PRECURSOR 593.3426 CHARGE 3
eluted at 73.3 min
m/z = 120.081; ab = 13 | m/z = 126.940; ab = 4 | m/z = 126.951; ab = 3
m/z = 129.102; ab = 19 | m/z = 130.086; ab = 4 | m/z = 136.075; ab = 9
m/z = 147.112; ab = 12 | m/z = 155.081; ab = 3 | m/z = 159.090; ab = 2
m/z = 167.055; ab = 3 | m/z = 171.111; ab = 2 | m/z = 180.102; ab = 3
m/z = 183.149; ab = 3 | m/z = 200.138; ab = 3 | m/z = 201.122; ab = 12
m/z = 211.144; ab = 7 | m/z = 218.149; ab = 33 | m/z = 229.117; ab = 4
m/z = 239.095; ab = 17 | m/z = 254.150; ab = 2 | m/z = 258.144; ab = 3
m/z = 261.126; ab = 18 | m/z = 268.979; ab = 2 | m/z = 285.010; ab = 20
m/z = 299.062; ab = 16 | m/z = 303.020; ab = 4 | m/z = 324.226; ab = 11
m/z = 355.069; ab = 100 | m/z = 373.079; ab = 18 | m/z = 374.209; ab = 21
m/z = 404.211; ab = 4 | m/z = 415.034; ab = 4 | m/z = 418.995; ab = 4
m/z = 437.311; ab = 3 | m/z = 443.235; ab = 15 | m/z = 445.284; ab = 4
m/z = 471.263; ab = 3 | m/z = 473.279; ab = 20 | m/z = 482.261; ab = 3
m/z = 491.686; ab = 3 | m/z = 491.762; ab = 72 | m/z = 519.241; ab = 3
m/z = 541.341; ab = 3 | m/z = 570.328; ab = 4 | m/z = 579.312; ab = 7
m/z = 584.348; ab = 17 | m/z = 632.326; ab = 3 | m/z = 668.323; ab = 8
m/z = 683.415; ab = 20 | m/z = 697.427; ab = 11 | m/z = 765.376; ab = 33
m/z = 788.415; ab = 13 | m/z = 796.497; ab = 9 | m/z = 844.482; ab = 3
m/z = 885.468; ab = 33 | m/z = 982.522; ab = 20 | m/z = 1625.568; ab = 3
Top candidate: LM(ox)IVPLIPPGVIDADAK
Match confidence: very high, 99%
Modifications: oxidation on M2; Calculated mass: 1777.0059 Da; Share of listed intensity explained: 55%; Bonds covered: 13 of 16; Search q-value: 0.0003; Order taken from the database: L1-M2, G10-V11, A14-D15
Explained peaks: y(1)-18 (129.102), y(1)-17 (130.086), y(1) (147.112), internal PG (155.081), internal PL-28 (183.149), y(2)-18 (200.138), y(2)-17 (201.122), internal PL (211.144), y(2) (218.149), internal ID (229.117), internal PGV (254.150), b(2) (261.126), internal PLI (324.226), b(3) (374.209), y(4) (404.211), y(9)(2+) (443.235), a(4) (445.284), b(4) (473.279), internal PGVID (482.261), y(10)(2+) (491.762), y(5) (519.241), b(5) (570.328), internal PPGVID (579.312), y(6) (632.326), b(6) (683.415), y(8) (788.415), b(7) (796.497), y(9) (885.468), y(10) (982.522)

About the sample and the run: The digestion used trypsin. Method used for fragmentation: HCD.